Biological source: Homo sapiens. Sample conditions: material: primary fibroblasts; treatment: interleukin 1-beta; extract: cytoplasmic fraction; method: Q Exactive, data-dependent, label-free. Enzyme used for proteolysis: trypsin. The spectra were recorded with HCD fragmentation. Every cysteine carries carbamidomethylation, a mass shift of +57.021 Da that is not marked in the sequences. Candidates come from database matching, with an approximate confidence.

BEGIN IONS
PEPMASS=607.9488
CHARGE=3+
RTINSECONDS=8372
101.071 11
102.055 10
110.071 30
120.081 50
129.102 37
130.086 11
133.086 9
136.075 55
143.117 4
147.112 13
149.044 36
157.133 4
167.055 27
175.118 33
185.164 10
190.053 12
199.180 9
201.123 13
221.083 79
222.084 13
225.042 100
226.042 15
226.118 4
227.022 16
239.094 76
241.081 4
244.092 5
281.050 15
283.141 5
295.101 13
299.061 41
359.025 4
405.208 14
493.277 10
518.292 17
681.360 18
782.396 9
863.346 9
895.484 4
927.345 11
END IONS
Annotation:
- imm E, 102.055
- imm H, 110.071
- imm Y, 136.075
- y(1), 175.118
- b(1), 190.053
- y(3), 405.208
- y(4), 518.292
- y(5), 681.360
- y(6), 782.396
- b(8)-CH4SO, 863.346
- y(7), 895.484
- b(8), 927.345
Candidate sequences: {"[Acetyl]-M[Oxidation]EEGHGLDLTYITER": "99%"}
Mods: acetylation on the N-terminus and oxidation on M1
Molecular formula: C77H120N20O29S
Backbone bonds with an ion: 7 of 14
Protein's organism: Homo sapiens
Observed mass: 1820.825 Da
Order not fixed by the main ion series: E2-D8, T13-E14